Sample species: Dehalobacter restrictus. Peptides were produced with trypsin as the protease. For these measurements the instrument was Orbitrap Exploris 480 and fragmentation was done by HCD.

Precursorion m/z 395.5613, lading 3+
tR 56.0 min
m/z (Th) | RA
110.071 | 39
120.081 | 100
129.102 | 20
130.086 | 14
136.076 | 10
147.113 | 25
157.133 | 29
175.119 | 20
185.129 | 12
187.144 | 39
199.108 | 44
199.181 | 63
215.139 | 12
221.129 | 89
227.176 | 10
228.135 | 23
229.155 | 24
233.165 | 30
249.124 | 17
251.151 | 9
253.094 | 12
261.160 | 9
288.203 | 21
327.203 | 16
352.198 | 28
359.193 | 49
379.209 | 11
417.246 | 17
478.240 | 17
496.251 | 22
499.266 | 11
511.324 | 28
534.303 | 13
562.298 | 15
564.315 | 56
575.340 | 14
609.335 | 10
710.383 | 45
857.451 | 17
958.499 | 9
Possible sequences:
  IITFTIHPDK, confident, 99%
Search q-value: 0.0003
Interpreted peaks: 110.071 -> H immonium; 120.081 -> F immonium; 129.102 -> y1-H2O; 130.086 -> y1-NH3; 147.113 -> y1; 199.181 -> a2; 227.176 -> b2; 352.198 -> int. TIH; 359.193 -> y3; 478.240 -> y4-H2O; 496.251 -> y4; 499.266 -> int. FTIH; 609.335 -> y5; 710.383 -> y6; 857.451 -> y7; 958.499 -> y8